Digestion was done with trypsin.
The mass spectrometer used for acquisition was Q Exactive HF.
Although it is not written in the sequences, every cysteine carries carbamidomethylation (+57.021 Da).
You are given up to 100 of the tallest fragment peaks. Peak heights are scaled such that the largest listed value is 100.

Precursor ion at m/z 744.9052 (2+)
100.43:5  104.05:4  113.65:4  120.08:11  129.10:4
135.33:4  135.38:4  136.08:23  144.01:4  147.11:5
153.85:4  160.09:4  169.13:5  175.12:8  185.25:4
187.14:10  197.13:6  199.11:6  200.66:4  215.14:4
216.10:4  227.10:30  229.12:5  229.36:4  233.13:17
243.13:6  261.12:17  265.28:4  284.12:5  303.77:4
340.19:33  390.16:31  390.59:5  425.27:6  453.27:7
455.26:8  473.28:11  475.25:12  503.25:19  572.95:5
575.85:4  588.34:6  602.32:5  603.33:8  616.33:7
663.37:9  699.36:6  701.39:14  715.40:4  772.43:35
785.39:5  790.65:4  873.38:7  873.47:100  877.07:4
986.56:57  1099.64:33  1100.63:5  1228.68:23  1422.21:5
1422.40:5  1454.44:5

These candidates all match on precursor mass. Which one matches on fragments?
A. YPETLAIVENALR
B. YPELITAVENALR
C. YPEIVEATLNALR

YPELITAVENALR, listed as B. Count the b and y ions that match: 9 for A, 14 for B and 10 for C.

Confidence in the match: 0.99
Labelled peaks: immonium Y 136.08, y1+ 175.12, internal-IT-CO 187.14, internal-IT-H2O 197.13, internal-PE-CO 199.11, internal-IT 215.14, internal-PE 227.10, internal-VE 229.12, a2+ 233.13, internal-EL 243.13, b2+ 261.12, internal-PEL 340.19, b3+ 390.16, internal-PELI 453.27, y4+ 473.28, a4+ 475.25, b4+ 503.25, a5+ 588.34, y5+ 602.32, b5+ 616.33, y12++ 663.37, b6-H2O+ 699.36, y6+ 701.39, y7+ 772.43, y8+ 873.47, y9+ 986.56, y10+ 1099.64, y11+ 1228.68